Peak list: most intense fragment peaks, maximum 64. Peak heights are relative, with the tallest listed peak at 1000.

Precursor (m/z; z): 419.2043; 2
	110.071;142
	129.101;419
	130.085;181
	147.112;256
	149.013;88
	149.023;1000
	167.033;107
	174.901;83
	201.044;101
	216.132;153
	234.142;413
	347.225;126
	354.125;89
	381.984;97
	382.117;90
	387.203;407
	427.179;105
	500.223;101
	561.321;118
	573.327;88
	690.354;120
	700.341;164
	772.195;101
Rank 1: M[+15.9949]EDVISK
Assignment confidence: confident, 99%
Mods: oxidation on M1
Monoisotopic mass: 836.3950 Da
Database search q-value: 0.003
Neutral mass: 836.394 Da
Order not fixed by the main ion series: D3-V4
Annotation: 129.101 = y1-H2O+, 130.085 = y1-NH3+, 147.112 = y1+, 216.132 = y2-H2O+, 234.142 = y2+, 347.225 = y3+, 387.203 = prec-CH4SO++, 427.179 = b4-CH4SO+, 561.321 = y5+, 690.354 = y6+

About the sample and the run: Sample: Blautia producta ATCC 27340 = DSM 2950. Conditions of this sample: strain: DSM 2950; genome: CP039126; material: cells; time: exponential phase; medium: YCFA; extract: low-molecular-weight fraction, basic depletion (ACN/TEAB). Digested with trypsin. MS/MS fragmentation: HCD.